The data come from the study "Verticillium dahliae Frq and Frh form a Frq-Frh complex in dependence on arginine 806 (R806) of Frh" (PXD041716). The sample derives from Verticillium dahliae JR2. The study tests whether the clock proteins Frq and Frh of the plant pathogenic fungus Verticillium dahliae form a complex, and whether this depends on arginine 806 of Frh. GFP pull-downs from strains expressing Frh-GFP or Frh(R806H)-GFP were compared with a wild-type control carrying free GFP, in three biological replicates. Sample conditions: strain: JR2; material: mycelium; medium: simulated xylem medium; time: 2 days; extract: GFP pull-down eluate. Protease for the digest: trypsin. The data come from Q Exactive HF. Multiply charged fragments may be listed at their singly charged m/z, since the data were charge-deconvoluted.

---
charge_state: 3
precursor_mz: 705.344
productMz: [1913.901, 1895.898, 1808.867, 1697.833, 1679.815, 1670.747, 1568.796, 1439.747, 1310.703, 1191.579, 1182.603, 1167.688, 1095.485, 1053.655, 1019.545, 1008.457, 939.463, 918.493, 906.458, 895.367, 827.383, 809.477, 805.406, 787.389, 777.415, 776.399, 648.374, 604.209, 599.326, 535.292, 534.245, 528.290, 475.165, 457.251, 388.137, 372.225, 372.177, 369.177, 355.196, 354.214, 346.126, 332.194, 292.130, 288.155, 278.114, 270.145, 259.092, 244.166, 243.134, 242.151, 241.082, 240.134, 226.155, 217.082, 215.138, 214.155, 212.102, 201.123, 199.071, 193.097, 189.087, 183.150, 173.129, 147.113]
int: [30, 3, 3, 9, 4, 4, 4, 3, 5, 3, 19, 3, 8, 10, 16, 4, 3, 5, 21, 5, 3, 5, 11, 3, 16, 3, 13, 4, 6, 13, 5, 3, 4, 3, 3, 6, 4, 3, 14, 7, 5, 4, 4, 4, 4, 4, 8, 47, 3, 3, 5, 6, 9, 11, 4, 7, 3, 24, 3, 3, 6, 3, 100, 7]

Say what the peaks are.
173.129: a2
244.166: y2
1913.901: y15
201.123: b2
906.458: y7
1182.603: y9
1019.545: y8
777.415: y6
355.196: y3-NH3
535.292: y4
648.374: y5
217.082: int SE
226.155: y2-H2O
1697.833: y13
259.092: int EE
1095.485: b9
147.113: y1
354.214: y3-H2O
189.087: int SE-CO
372.225: y3
346.126: int SEE
1310.703: y10
241.082: int EE-H2O
1679.815: y13-H2O
292.130: int YQ
288.155: b3
372.177: int LEE
270.145: b3-H2O
1568.796: y12
475.165: int SEEE
215.138: int LE-CO
1808.867: y14-H2O
388.137: int EEE
1895.898: y15-H2O
243.134: int LE
199.071: int SE-H2O
1439.747: y11

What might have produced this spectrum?
SLSEEEEKYLEELYQPK
Match confidence: 99%
Not ruled out: none